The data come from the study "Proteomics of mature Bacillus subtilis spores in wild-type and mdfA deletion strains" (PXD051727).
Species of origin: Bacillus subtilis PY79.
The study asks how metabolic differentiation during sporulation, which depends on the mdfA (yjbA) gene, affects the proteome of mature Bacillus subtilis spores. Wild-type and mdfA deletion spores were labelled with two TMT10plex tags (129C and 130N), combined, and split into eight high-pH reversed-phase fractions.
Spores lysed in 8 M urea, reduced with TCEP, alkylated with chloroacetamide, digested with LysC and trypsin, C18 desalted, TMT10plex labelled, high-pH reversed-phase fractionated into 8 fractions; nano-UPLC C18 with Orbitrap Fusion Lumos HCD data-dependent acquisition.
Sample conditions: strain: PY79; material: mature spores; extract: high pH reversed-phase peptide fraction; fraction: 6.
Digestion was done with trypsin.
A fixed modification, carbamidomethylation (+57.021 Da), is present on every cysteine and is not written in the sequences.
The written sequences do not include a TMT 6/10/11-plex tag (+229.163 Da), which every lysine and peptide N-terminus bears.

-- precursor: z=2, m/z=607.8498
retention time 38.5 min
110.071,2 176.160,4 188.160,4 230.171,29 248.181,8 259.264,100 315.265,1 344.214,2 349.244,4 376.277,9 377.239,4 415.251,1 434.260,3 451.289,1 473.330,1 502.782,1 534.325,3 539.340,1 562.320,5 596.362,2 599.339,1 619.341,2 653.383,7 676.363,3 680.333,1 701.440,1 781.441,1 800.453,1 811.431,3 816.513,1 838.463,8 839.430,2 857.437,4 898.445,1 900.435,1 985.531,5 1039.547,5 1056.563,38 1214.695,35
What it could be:
1) FGQGGYK 0.99
Mods: only the fixed ones | Calculated monoisotopic mass: 1213.6861 Da | Precursor mass error: -0.9 ppm | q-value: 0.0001 | Order taken from the database: none
Explained peaks:
110.071,2[n/a] 176.160,4[n/a] 188.160,4[n/a] 230.171,29[intact tag] 248.181,8[n/a] 259.264,100[n/a] 315.265,1[n/a] 344.214,2[n/a] 349.244,4[a1] 376.277,9[y1] 377.239,4[b1] 415.251,1[n/a] 434.260,3[b2] 451.289,1[n/a] 473.330,1[n/a] 502.782,1[n/a] 534.325,3[a3] 539.340,1[y2] 562.320,5[b3] 596.362,2[y3] 599.339,1[p-NH3++] 619.341,2[b4] 653.383,7[y4] 676.363,3[b5] 680.333,1[n/a] 701.440,1[n/a] 781.441,1[y5] 800.453,1[n/a] 811.431,3[a6] 816.513,1[n/a] 838.463,8[y6] 839.430,2[b6] 857.437,4[n/a] 898.445,1[n/a] 900.435,1[n/a] 985.531,5[n/a] 1039.547,5[n/a] 1056.563,38[n/a] 1214.695,35[p]